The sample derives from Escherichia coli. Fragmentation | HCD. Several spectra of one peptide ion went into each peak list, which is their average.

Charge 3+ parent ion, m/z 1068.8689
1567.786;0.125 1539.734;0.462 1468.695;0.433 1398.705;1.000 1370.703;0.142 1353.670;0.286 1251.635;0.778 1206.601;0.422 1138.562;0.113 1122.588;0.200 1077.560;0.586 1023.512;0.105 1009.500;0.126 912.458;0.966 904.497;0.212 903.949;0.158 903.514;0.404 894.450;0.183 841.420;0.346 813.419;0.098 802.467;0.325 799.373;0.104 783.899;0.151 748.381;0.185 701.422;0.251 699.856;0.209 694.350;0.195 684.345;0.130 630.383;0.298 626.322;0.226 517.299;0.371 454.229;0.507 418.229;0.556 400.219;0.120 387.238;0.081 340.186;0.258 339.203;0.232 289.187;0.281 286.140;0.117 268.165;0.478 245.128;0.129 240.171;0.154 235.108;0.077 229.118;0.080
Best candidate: LDGASLHFAPLEFPAVADFEC[+71.0371]TTALVEAAK (confidence 99%)
Calculated mass: 3203.5849 Da | Explained intensity: 92% | Backbone bonds with an ion: 23 of 29 | Source protein: Uridine phosphorylase (udp, P12758) | Residues: 116-145 | Taxon: Escherichia coli | Residues whose order the peaks leave open: L1-D2, A4-H7, A28-K30
Annotation: 229.118 is b2; 245.128 is internal FP; 268.165 is internal PAV; 286.140 is b3; 289.187 is y3; 339.203 is internal PAVA; 340.186 is internal PLE; 400.219 is y4-H2O; 418.229 is y4; 454.229 is internal PAVAD; 517.299 is y5; 626.322 is b12++; 630.383 is y6; 694.350 is b7; 699.856 is b13++; 701.422 is y7; 748.381 is b14++; 783.899 is b15++; 802.467 is y8; 813.419 is a8; 841.420 is b8; 894.450 is b9-H2O; 903.514 is y9; 903.949 is y17++; 912.458 is b9; 1009.500 is b10; 1077.560 is y10; 1122.588 is b11; 1138.562 is y21-NH3++; 1206.601 is y11; 1251.635 is b12; 1353.670 is y12; 1370.703 is a13; 1398.705 is b13; 1468.695 is y13; 1539.734 is y14